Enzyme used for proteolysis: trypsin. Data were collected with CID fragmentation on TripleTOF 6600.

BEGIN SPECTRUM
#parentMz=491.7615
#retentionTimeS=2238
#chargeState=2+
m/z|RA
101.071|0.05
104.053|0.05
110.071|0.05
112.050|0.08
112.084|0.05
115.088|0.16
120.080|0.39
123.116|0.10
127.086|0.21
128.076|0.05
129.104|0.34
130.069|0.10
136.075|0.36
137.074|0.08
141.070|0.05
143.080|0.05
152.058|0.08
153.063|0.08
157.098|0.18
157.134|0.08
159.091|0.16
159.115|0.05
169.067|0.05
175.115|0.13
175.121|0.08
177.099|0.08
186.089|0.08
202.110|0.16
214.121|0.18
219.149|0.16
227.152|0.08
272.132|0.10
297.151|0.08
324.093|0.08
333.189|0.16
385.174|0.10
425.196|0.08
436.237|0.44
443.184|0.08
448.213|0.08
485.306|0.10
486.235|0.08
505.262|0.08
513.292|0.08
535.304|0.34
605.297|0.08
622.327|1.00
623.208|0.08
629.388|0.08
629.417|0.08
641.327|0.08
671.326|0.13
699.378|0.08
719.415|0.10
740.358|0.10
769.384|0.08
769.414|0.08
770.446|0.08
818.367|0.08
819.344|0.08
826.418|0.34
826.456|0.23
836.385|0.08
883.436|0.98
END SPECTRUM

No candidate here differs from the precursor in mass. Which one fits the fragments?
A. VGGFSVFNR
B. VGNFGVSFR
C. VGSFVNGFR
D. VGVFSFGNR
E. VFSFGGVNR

Candidate A.

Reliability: 99%
Fragment matches: [(175.121, "y1"), (436.237, "y3"), (535.304, "y4"), (622.327, "y5"), (769.414, "y6"), (826.418, "y7"), (883.436, "y8"), (157.098, "b2"), (214.121, "b3"), (448.213, "b5"), (272.132, "y2-NH3"), (605.297, "y5-NH3"), (129.104, "a2"), (120.080, "imm(F)")]